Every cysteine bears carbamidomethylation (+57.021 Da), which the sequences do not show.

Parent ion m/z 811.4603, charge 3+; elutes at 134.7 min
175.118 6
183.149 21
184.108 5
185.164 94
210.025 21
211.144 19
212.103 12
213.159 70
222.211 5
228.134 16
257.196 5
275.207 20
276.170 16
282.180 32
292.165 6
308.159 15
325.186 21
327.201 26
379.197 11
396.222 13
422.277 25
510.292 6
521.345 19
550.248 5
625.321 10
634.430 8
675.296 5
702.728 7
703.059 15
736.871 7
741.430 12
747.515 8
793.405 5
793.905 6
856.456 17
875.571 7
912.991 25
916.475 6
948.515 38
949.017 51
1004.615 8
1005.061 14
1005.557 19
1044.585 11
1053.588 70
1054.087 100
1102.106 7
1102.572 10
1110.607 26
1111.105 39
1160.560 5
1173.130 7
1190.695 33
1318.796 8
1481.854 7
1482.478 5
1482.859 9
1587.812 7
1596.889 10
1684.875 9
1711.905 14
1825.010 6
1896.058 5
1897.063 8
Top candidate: VLNPLAIDDYKWEQLIVFKK
Conf.: 99%
Next best: -
PTMs: none
Formula: C117H182N26O30
Mass error: +3.1 ppm
Share of listed intensity explained: 87%
Cleavages seen: 17 of 19
Precursor neutral mass: 2431.359 Da
Order not fixed by the main ion series: V1-L2
Interpreted peaks:
183.15 PL-CO internal
184.11 NP-CO internal
185.16 a2
211.14 PL internal
212.10 NP internal
213.16 b2
228.13 LN internal
257.20 y2-H2O
275.21 y2
276.17 FK internal
282.18 PLA internal
292.17 YK internal
325.19 LNP internal
327.20 b3
396.22 NPLA internal
422.28 y3
510.29 PLAID internal
521.35 y4
625.32 PLAIDD internal
634.43 y5
702.73 y17 3+
703.06 y17 3+ M+1
741.43 y11 2+
747.52 y6
856.46 y13 2+
875.57 y7
912.99 y14 2+
948.52 y15 2+
949.02 y15 2+ M+1
1004.62 y8
1005.06 y16 2+
1005.56 y16 2+ M+1
1044.59 y17-H2O 2+
1053.59 y17 2+
1054.09 y17 2+ M+1
1102.11 y18-NH3 2+
1110.61 y18 2+
1111.11 y18 2+ M+1
1190.70 y9
1318.80 y10
1481.85 y11
1482.86 y11 M+1
1596.89 y12
1711.91 y13

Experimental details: The study covers Leishmania tarentolae and Trypanosoma cruzi cruzi. The peptides result from digestion with trypsin. Acquired on Q Exactive.